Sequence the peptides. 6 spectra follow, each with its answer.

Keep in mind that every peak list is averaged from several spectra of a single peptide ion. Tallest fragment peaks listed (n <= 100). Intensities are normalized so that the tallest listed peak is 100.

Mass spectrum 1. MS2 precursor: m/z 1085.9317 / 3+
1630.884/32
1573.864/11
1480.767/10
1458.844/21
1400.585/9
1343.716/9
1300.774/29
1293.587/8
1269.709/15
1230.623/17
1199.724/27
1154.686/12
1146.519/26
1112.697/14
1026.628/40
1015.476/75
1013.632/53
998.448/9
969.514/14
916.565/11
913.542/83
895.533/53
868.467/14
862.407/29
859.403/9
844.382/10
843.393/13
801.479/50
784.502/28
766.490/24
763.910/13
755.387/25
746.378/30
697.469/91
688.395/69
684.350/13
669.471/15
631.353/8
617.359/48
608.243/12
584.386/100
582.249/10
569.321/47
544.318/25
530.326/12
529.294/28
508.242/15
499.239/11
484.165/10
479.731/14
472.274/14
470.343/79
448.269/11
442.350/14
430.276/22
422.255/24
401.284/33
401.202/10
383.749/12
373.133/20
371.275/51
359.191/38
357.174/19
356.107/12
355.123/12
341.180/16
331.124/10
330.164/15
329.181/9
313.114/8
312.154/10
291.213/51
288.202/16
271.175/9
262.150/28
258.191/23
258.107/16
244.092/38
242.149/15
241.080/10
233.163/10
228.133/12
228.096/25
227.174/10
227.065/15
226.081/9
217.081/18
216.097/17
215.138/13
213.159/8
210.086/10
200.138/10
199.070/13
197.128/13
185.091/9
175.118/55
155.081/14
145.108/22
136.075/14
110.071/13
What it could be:
1) [iTRAQ4plex]-ILVNLSELQDQEVGDGTTSVVLLASELLR, 0.99
Peak assignments: [(145.108, "whole tag"), (175.118, "y1+"), (199.070, "int(SE-H2O)"), (200.138, "int(NL-CO)"), (213.159, "int(LV)"), (216.097, "int(QD-CO)"), (217.081, "int(SE)"), (227.174, "int(LL)"), (228.133, "int(NL)"), (242.149, "int(LQ)"), (244.092, "int(QD)"), (258.107, "int(QE)"), (258.191, "b1+"), (271.175, "y2-NH3+"), (288.202, "y2+"), (312.154, "int(LSE-H2O)"), (330.164, "int(LSE)"), (331.124, "int(GDGT)"), (355.123, "int(DQE-H2O)"), (357.174, "int(LQD)"), (371.275, "b2+"), (373.133, "int(DQE)"), (401.202, "int(LASE)"), (401.284, "y3+"), (442.350, "a3+"), (470.343, "b3+"), (530.326, "y4+"), (584.386, "b4+"), (617.359, "y5+"), (669.471, "a5+"), (688.395, "y6+"), (697.469, "b5+"), (766.490, "b6-H2O+"), (784.502, "b6+"), (801.479, "y7+"), (895.533, "b7-H2O+"), (913.542, "b7+"), (1013.632, "y9+"), (1026.628, "b8+"), (1112.697, "y10+"), (1154.686, "b9+"), (1199.724, "y11+"), (1269.709, "b10+"), (1300.774, "y12+"), (1458.844, "y14+"), (1573.864, "y15+"), (1630.884, "y16+")]

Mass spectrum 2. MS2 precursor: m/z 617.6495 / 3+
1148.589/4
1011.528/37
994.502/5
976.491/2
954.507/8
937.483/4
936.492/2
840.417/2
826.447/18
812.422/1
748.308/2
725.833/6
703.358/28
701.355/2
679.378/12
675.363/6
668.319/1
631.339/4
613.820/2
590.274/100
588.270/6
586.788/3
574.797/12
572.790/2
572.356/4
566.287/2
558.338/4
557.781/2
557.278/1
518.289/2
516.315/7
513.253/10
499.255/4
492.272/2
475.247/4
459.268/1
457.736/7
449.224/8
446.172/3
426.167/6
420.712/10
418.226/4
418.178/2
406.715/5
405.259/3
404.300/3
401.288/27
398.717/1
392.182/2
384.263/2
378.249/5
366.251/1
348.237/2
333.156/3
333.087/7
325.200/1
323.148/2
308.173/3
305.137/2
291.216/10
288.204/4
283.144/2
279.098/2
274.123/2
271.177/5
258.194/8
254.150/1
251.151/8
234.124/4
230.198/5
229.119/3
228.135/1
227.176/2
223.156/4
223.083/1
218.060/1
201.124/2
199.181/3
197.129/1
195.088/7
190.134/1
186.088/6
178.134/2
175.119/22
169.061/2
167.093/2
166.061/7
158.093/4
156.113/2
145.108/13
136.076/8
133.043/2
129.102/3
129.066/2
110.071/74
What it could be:
1) [iTRAQ4plex]-IC[Carbamidomethyl]GDIHGQFYDLLR, 0.99
Peak assignments: [(110.071, "imm(H)"), (133.043, "imm(C(cam))"), (136.076, "imm(Y)"), (145.108, "whole tag"), (158.093, "y1-NH3+"), (167.093, "int(HG-CO)"), (175.119, "y1+"), (186.088, "int(GQ)"), (195.088, "int(HG)"), (199.181, "int(LL-CO)"), (201.124, "int(DI-CO)"), (218.060, "int(C[Carbamidomethyl]G)"), (223.156, "int(IH-CO)"), (227.176, "int(LL)"), (229.119, "int(DI)"), (230.198, "a1+"), (251.151, "int(IH)"), (258.194, "b1+"), (271.177, "y2-NH3+"), (279.098, "int(YD)"), (288.204, "y2+"), (308.173, "int(IHG)"), (323.148, "int(HGQ)"), (333.087, "int(C[Carbamidomethyl]GD)"), (333.156, "int(GQF)"), (384.263, "y3-NH3+"), (392.182, "int(YDL)"), (401.288, "y3+"), (418.226, "b2+"), (420.712, "b6++"), (426.167, "int(FYD)"), (446.172, "int(C[Carbamidomethyl]GDI)"), (449.224, "b7++"), (475.247, "b3+"), (513.253, "b8++"), (516.315, "y4+"), (566.287, "y9-NH3++"), (574.797, "y9++"), (586.788, "b9++"), (590.274, "b4+"), (631.339, "y10++"), (668.319, "b10++"), (675.363, "a5+"), (679.378, "y5+"), (703.358, "b5+"), (725.833, "b11++"), (812.422, "a6+"), (826.447, "y6+"), (840.417, "b6+"), (936.492, "y7-H2O+"), (937.483, "y7-NH3+"), (954.507, "y7+"), (994.502, "y8-NH3+"), (1011.528, "y8+"), (1148.589, "y9+")]

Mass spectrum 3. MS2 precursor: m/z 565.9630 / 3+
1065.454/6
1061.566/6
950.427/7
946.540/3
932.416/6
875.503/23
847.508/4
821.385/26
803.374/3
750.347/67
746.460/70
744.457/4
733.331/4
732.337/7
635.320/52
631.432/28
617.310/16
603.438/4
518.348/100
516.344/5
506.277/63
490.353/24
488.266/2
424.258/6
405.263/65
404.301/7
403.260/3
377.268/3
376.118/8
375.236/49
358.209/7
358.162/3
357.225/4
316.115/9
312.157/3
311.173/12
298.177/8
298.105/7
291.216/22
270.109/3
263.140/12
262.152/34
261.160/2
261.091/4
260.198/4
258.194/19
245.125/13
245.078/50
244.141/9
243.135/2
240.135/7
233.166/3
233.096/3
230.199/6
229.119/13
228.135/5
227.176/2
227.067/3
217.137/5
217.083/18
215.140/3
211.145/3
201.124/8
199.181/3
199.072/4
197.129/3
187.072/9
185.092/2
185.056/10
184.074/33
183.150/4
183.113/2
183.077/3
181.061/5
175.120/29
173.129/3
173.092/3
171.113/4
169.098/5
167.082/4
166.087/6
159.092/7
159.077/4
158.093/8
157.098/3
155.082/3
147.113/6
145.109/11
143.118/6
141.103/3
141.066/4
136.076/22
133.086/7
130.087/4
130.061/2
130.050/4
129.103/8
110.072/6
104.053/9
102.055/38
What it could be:
1) [iTRAQ4plex]-LFILDEADEMLSR, 0.99
Peak assignments: [(102.055, "imm(E)"), (104.053, "imm(M)"), (145.109, "whole tag"), (158.093, "y1-NH3+"), (159.077, "int(AD-CO)"), (173.129, "int(LS-CO)"), (175.120, "y1+"), (183.113, "int(LS-H2O)"), (187.072, "int(AD)"), (199.181, "int(IL-CO)"), (201.124, "int(LS)"), (217.083, "int(DE-CO)"), (227.067, "int(DE-H2O)"), (227.176, "int(IL)"), (229.119, "int(LD)"), (230.199, "a1+"), (233.096, "int(EM-CO)"), (233.166, "int(FI-CO)"), (244.141, "y2-H2O+"), (245.078, "int(DE)"), (245.125, "y2-NH3+"), (258.194, "b1+"), (261.091, "int(EM)"), (261.160, "int(FI)"), (262.152, "y2+"), (298.105, "int(DEA-H2O)"), (316.115, "int(DEA)"), (357.225, "y3-H2O+"), (358.162, "int(LDE)"), (358.209, "y3-NH3+"), (375.236, "y3+"), (376.118, "int(DEM)"), (377.268, "a2+"), (405.263, "b2+"), (488.266, "y4-H2O+"), (490.353, "a3+"), (506.277, "y4+"), (518.348, "b3+"), (603.438, "a4+"), (617.310, "y5-H2O+"), (631.432, "b4+"), (635.320, "y5+"), (732.337, "y6-H2O+"), (733.331, "y6-H2O+ iso1"), (746.460, "b5+"), (750.347, "y6+"), (803.374, "y7-H2O+"), (821.385, "y7+"), (847.508, "a6+"), (875.503, "b6+"), (932.416, "y8-H2O+"), (946.540, "b7+"), (950.427, "y8+"), (1061.566, "b8+"), (1065.454, "y9+")]

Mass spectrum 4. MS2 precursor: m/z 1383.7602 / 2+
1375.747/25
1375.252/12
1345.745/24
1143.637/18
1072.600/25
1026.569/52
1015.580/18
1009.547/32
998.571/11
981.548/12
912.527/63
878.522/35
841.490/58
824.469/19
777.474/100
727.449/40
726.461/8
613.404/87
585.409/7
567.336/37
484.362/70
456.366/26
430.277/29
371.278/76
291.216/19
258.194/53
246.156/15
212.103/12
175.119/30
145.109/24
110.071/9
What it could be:
1) [iTRAQ4plex]-LLLENNANPNLATTAGHTPLHIAAR, 0.99
Peak assignments: [(110.071, "imm(H)"), (145.109, "whole tag"), (175.119, "y1+"), (212.103, "int(NP)"), (246.156, "y2+"), (258.194, "b1+"), (371.278, "b2+"), (430.277, "y4+"), (456.366, "a3+"), (484.362, "b3+"), (567.336, "y5+"), (585.409, "a4+"), (613.404, "b4+"), (727.449, "b5+"), (777.474, "y7+"), (824.469, "b6-NH3+"), (841.490, "b6+"), (878.522, "y8+"), (912.527, "b7+"), (998.571, "a8+"), (1009.547, "b8-NH3+"), (1015.580, "y9+"), (1026.569, "b8+"), (1072.600, "y10+"), (1143.637, "y11+"), (1345.745, "y13+"), (1375.252, "precursor-NH3++"), (1375.747, "precursor-NH3++ iso1")]

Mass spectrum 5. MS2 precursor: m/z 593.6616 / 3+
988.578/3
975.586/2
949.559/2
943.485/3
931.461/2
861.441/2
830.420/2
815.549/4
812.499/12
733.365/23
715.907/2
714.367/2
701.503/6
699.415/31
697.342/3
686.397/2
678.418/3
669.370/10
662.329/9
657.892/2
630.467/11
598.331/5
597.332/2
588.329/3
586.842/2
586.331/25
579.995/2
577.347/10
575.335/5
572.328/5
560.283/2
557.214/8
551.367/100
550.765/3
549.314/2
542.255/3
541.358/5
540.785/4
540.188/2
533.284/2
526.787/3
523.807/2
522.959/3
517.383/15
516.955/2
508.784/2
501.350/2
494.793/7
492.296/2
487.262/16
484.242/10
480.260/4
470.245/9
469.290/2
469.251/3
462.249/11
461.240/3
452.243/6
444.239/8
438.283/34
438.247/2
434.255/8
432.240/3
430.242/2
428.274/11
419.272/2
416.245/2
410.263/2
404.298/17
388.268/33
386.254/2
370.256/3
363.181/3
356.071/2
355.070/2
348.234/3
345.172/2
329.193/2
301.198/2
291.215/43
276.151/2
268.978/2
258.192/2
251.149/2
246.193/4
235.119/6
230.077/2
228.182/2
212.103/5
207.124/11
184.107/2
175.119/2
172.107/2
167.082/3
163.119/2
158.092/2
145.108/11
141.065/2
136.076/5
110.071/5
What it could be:
1) [iTRAQ4plex]-LQM[Oxidation]EAPHIIVGTPGR, 0.99
Peak assignments: [(110.071, "imm(H)"), (145.108, "whole tag"), (158.092, "y1-NH3+"), (175.119, "y1+"), (258.192, "b1+"), (329.193, "y3+"), (386.254, "b2+"), (430.242, "y4+"), (469.251, "y5-H2O+"), (469.290, "b3-CH4SO+"), (484.242, "b7++"), (487.262, "y5+"), (523.807, "y10++"), (533.284, "b3+"), (540.785, "b8++"), (572.328, "precursor-CH4SO+++"), (586.331, "y6+"), (597.332, "b9++"), (598.331, "b4-CH4SO+"), (662.329, "b4+"), (669.370, "b5-CH4SO+"), (699.415, "y7+"), (733.365, "b5+"), (812.499, "y8+"), (830.420, "b6+"), (949.559, "y9+")]

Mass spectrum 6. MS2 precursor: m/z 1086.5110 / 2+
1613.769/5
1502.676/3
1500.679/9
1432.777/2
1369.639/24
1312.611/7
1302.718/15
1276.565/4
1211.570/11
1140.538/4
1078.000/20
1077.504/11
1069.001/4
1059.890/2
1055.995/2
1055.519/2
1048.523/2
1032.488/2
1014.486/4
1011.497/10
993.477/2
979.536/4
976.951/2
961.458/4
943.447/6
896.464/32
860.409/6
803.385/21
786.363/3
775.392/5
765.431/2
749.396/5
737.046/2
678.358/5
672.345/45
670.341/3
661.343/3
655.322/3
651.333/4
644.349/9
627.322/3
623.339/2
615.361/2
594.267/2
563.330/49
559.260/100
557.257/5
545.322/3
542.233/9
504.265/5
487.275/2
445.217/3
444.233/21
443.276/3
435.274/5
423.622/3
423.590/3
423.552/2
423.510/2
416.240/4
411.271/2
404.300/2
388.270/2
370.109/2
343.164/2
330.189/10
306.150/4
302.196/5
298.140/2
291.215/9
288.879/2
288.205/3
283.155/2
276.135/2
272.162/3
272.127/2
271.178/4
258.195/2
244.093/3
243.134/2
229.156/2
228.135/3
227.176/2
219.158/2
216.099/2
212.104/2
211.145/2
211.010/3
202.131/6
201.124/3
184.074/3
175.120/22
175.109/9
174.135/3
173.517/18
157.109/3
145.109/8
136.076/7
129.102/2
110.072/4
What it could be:
1) [iTRAQ4plex]-GQNDLMGTAEDFADQFLR, 0.99
Peak assignments: [(145.109, "whole tag"), (157.109, "y1-H2O+"), (174.135, "a1+"), (175.120, "y1+"), (202.131, "b1+"), (216.099, "int(DQ-CO)"), (244.093, "int(DQ)"), (271.178, "y2-NH3+"), (276.135, "int(QF)"), (288.205, "y2+"), (302.196, "a2+"), (330.189, "b2+"), (343.164, "int(NDL)"), (416.240, "a3+"), (435.274, "y3+"), (444.233, "b3+"), (542.233, "b4-NH3+"), (545.322, "y4-H2O+"), (559.260, "b4+"), (563.330, "y4+"), (644.349, "a5+"), (655.322, "b5-NH3+"), (672.345, "b5+"), (678.358, "y5+"), (749.396, "y6+"), (775.392, "a6+"), (786.363, "b6-NH3+"), (803.385, "b6+"), (860.409, "b7+"), (896.464, "y7+"), (943.447, "b8-H2O+"), (961.458, "b8+"), (976.951, "y17-H2O++"), (993.477, "y8-H2O+"), (1011.497, "y8+"), (1014.486, "b9-H2O+"), (1032.488, "b9+"), (1077.504, "precursor-H2O++"), (1078.000, "precursor-NH3++"), (1140.538, "y9+"), (1211.570, "y10+"), (1276.565, "b11+"), (1312.611, "y11+"), (1369.639, "y12+"), (1500.679, "y13+"), (1613.769, "y14+")]

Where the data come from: This sample is of Plasmodium falciparum origin. Fragmentation technique: HCD.